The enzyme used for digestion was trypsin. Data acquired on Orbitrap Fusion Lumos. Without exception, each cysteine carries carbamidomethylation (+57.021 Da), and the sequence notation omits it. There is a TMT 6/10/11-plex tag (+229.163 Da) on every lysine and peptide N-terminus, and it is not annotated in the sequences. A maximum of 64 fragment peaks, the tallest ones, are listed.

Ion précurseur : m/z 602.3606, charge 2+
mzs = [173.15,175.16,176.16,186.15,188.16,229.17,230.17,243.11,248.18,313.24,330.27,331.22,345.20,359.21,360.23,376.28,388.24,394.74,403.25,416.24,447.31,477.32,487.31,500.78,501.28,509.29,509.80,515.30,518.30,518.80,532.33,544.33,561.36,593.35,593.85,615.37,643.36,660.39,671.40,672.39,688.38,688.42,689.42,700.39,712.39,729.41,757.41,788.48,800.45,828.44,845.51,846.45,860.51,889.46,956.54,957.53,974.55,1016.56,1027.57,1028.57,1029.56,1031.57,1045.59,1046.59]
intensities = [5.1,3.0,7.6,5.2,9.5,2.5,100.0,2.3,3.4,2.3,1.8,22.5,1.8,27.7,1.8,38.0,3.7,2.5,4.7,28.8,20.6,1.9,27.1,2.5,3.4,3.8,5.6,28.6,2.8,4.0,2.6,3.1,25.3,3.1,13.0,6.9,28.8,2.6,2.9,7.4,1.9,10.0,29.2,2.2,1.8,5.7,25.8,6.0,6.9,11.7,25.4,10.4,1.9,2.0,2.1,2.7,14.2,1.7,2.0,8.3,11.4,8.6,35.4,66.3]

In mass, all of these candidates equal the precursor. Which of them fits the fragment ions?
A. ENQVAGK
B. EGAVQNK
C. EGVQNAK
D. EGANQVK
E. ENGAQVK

Candidate C. b and y ions matched: 5 for A, 7 for B, 12 for C, 7 for D and 4 for E.

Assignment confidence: near certain, 99%
Ions assigned:
376.28 y1
447.31 y2
561.36 y3
689.42 y4
788.48 y5
845.51 y6
359.21 b1
416.24 b2
515.30 b3
643.36 b4
757.41 b5
828.44 b6
544.33 y3-NH3
671.40 y4-H2O
672.39 y4-NH3
331.22 a1
388.24 a2
487.31 a3
615.37 a4
729.41 a5
800.45 a6
593.35 p-H2O^2+
593.85 p-NH3^2+
243.11 internal QN
230.17 cleaved tag